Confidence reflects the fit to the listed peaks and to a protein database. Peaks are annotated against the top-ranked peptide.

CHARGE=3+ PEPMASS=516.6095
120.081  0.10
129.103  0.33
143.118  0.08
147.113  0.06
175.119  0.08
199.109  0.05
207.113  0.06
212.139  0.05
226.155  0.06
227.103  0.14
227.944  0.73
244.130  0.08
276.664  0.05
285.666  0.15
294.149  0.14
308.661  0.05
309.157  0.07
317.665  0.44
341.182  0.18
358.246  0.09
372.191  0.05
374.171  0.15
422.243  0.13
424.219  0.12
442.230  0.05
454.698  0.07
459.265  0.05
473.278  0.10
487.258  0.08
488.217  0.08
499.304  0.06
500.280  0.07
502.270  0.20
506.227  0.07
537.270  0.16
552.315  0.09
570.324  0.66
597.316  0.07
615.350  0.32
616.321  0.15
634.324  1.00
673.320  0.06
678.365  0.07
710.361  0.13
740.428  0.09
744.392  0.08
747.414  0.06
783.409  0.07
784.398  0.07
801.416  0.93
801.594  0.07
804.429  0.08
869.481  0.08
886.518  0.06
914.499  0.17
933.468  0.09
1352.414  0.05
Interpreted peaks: Imm-F (120.081) | y1-18 (129.103) | y1 (147.113) | int PE-28 (199.109) | b2 (226.155) | int PE (227.103) | int DK (244.130) | y5-64^2 (285.666) | y2 (294.149) | y5-18^2 (308.661) | y5^2 (317.665) | int PDK (341.182) | y3-64 (358.246) | int PEF (374.171) | y3 (422.243) | int PEFL (487.258) | int PDKM[Oxidation] (488.217) | b4 (502.270) | y4 (537.270) | y5-64 (570.324) | y10^2 (597.316) | b5 (615.350) | y5 (634.324) | int PEFLEG (673.320) | y12-64^2 (678.365) | y12^2 (710.361) | y7-64 (740.428) | b6 (744.392) | y6 (747.414) | b7-18 (783.409) | b7 (801.416) | y7 (804.429) | b8 (914.499) | y8 (933.468)
Call: KPEFLEGLPDKM[Oxidation]K - 99%
Modified residues: oxidation on M12; Calculated monoisotopic mass: 1546.8065 Da; Mass error: +0.1 ppm; Bond coverage: 12 of 12; Neutral mass: 1546.807 Da; Residues the ladder does not order: none

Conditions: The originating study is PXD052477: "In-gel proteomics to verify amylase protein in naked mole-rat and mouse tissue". Organisms in this study: Mus musculus and Heterocephalus glaber. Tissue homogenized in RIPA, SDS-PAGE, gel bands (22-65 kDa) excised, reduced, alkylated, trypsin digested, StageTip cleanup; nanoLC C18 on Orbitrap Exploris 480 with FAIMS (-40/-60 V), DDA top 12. Sample conditions: extract: in-gel tryptic digest. Digest: trypsin. Tandem mass spectra were obtained on Orbitrap Exploris 480 by means of HCD fragmentation.